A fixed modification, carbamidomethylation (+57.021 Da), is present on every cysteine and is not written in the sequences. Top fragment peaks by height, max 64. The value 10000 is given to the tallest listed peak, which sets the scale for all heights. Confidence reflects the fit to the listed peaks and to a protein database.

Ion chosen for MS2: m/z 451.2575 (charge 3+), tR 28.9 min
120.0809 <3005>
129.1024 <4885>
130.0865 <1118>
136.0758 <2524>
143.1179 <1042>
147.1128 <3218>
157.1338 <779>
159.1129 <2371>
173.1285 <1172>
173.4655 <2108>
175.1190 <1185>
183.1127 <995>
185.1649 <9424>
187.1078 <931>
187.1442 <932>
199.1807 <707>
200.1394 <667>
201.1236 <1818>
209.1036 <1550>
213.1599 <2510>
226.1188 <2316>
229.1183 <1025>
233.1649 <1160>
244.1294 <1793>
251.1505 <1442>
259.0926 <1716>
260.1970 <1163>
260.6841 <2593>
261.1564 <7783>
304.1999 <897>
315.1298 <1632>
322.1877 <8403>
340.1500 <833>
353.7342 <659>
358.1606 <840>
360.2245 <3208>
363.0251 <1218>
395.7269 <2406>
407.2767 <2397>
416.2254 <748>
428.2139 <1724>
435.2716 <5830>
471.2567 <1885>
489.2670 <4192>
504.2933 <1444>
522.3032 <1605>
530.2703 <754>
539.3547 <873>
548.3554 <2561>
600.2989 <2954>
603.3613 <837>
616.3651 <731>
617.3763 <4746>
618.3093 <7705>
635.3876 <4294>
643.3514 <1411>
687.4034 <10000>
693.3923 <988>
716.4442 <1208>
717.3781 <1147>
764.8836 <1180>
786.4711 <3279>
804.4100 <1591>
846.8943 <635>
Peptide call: IAHLISVEEVNK, firm
Modifications: none
Intensity explained: 57%
Backbone bonds with an ion: 9 of 11
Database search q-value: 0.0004
Precursor neutral mass: 1350.751 Da
Order taken from the database: I1-H3
Interpreted peaks: 129.1024 -> y1-18, 130.0865 -> y1-17, 147.1128 -> y1, 157.1338 -> a2, 159.1129 -> int(SV-28), 173.1285 -> int(IS-28), 183.1127 -> int(IS-18), 187.1078 -> int(SV), 201.1236 -> int(IS), 209.1036 -> int(AH), 229.1183 -> int(VE), 244.1294 -> y2-17, 251.1505 -> int(HL), 259.0926 -> int(EE), 261.1564 -> y2, 322.1877 -> b3, 340.1500 -> int(VEE-18), 358.1606 -> int(VEE), 360.2245 -> y3, 407.2767 -> a4, 435.2716 -> b4, 471.2567 -> y4-18, 489.2670 -> y4, 548.3554 -> b5, 600.2989 -> y5-18, 617.3763 -> b6-18, 618.3093 -> y5, 635.3876 -> b6, 716.4442 -> b7-18, 717.3781 -> y6, 804.4100 -> y7

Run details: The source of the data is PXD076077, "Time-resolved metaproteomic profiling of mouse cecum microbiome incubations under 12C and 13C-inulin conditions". Digestion enzyme: trypsin. Fragment spectra were generated by HCD and measured on Orbitrap Fusion.